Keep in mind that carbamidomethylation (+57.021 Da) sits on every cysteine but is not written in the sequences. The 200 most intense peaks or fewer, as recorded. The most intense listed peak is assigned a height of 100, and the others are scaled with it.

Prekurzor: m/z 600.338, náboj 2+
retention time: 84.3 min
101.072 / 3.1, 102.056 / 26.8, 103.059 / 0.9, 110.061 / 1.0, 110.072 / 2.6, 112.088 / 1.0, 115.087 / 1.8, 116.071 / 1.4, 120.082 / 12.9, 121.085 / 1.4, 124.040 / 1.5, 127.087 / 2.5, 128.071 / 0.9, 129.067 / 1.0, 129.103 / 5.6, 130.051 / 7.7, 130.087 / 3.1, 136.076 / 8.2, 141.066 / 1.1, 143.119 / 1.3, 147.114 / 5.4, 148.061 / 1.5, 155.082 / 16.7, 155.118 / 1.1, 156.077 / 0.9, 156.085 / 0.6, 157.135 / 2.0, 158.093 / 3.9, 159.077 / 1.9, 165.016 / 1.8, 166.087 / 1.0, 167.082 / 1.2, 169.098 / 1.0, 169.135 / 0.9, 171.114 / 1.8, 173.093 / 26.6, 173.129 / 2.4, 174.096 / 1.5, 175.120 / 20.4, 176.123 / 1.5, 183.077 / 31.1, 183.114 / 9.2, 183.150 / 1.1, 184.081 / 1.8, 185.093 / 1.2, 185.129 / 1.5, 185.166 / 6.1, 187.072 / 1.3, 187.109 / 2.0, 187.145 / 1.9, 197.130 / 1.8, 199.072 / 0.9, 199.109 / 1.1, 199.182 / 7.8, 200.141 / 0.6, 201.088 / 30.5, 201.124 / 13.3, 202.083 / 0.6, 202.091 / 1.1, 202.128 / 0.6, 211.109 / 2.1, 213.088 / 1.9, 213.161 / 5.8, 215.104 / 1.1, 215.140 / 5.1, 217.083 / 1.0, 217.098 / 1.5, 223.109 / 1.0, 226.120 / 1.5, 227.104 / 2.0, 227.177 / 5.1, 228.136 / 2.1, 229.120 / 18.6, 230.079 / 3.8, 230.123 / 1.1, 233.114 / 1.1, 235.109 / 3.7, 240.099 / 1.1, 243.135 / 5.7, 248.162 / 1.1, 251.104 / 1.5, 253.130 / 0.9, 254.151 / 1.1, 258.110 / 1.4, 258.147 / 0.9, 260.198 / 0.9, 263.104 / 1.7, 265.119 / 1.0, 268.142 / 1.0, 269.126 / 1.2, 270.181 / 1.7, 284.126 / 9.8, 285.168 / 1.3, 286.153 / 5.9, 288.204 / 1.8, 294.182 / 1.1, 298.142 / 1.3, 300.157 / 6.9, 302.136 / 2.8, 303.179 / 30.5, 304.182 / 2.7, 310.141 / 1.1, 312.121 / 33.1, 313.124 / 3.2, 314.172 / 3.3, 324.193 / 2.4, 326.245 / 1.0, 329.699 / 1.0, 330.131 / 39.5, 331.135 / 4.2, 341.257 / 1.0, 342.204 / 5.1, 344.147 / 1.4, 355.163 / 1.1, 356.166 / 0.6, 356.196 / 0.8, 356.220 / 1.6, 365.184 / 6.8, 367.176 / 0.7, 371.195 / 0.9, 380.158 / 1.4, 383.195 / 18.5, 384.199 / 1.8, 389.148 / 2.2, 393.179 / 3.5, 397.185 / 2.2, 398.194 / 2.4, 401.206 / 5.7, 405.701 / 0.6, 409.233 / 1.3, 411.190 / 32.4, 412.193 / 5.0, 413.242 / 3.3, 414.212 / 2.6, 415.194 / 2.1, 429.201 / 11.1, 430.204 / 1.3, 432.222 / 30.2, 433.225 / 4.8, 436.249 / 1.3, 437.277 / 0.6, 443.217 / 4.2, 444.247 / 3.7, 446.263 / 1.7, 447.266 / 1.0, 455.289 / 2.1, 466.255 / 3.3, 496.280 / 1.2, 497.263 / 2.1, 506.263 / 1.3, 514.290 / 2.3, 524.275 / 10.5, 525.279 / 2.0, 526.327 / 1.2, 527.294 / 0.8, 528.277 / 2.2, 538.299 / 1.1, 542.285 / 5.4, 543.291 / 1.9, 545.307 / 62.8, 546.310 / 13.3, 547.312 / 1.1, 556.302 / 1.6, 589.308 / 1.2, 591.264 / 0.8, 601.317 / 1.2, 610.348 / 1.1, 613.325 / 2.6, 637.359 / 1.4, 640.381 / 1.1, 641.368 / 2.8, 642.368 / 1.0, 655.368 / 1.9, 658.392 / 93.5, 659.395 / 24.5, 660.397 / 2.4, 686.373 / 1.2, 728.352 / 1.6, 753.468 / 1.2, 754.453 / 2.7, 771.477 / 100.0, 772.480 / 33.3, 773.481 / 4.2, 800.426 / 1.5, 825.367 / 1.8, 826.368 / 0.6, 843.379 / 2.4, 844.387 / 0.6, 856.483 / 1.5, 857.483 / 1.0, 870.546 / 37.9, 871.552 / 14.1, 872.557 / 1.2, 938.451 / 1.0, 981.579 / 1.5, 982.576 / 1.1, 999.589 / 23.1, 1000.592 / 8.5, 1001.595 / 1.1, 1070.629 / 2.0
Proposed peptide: EAEVLLLQ[Deamidated]QR
Certainty: 0.98
Mods: deamidation on Q8
Formula: C52H90N14O18
Calculated mass: 1198.6558 Da
Explained intensity: 78%
Protein: Periplakin (PPL, O60437)
Neutral mass: 1198.661 Da
Fragment ions:
175.120	y1
303.179	y2
432.222	y3
545.307	y4
658.392	y5
329.699	y5++
771.477	y6
870.546	y7
999.589	y8
1070.629	y9
201.088	b2
330.131	b3
429.201	b4
542.285	b5
655.368	b6
158.093	y1-NH3
285.168	y2-H2O
286.153	y2-NH3
414.212	y3-H2O
415.194	y3-NH3
527.294	y4-H2O
528.277	y4-NH3
641.368	y5-NH3
754.453	y6-NH3
981.579	y8-H2O
183.077	b2-H2O
312.121	b3-H2O
411.190	b4-H2O
524.275	b5-H2O
637.359	b6-H2O
102.056	a1
173.093	a2
302.136	a3
401.206	a4
514.290	a5
185.166	int. VL-CO
199.182	int. LL-CO
201.124	int. EV-CO
211.109	int. EV-H2O
213.161	int. VL
215.140	int. LQ[Deamidated]-CO
227.177	int. LL
229.120	int. EV
243.135	int. LQ[Deamidated]
258.110	int. Q[Deamidated]Q
300.157	int. AEV
324.193	int. EVL-H2O
326.245	int. VLL
342.204	int. EVL
356.220	int. LLQ[Deamidated]
371.195	int. LQ[Deamidated]Q
413.242	int. AEVL
455.289	int. EVLL
101.072	imm. Q
112.088	imm. R-NH3
103.059	a1 M+1
174.096	a2 M+1
176.123	y1 M+1
184.081	b2-H2O M+1
202.091	b2 M+1
202.128	int. EV-CO M+1
230.123	int. EV M+1
304.182	y2 M+1
313.124	b3-H2O M+1
331.135	b3 M+1
412.193	b4-H2O M+1
430.204	b4 M+1
433.225	y3 M+1
525.279	b5-H2O M+1
543.291	b5 M+1
546.310	y4 M+1
547.312	y4 M+2
642.368	y5-NH3 M+1
659.395	y5 M+1
660.397	y5 M+2
772.480	y6 M+1
773.481	y6 M+2
871.552	y7 M+1
872.557	y7 M+2
982.576	y8-H2O M+1
1000.592	y8 M+1
1001.595	y8 M+2

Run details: The sample under study is from Homo sapiens. Sample details: material: saliva; clinical group: healthy; fraction: 3. The protein sample was treated with trypsin for digestion. Spectra were acquired by HCD fragmentation.